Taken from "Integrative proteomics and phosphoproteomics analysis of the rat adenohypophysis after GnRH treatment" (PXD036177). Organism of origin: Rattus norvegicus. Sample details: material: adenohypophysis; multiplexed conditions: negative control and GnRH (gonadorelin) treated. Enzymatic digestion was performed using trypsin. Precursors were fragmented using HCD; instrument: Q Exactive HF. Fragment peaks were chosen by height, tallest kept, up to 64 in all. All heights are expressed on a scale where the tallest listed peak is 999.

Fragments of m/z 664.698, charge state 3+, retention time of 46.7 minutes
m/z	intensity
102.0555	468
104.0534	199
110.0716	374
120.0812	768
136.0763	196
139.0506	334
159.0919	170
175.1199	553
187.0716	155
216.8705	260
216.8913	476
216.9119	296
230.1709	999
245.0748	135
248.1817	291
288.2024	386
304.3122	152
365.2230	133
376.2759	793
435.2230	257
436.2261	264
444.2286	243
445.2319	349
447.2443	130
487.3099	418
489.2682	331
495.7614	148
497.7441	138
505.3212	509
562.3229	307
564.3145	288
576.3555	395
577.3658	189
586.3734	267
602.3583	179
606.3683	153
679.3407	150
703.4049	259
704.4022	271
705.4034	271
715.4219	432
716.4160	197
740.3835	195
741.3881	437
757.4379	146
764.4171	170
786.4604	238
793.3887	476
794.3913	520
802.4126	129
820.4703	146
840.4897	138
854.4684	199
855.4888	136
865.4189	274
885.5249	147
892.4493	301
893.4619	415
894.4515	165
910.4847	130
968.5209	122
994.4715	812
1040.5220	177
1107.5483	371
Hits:
#1 [+229.1629]-GQFSTDELVAEVE[-18.0106]K[+229.1629], 0.65
#2 [+229.1629]-GQFSTDELVAE[-18.0106]VEK[+229.1629], 0.15
Neutral mass: 1991.072 Da
Fragment annotation (top candidate): 102.0555 is imm. E, 120.0812 is imm. F, 230.1709 is cleaved tag, 376.2759 is y1, 487.3099 is y2, 562.3229 is b3, 586.3734 is y3, 715.4219 is y4, 786.4604 is y5, 865.4189 is b6, 885.5249 is y6, 994.4715 is b7, 1107.5483 is b8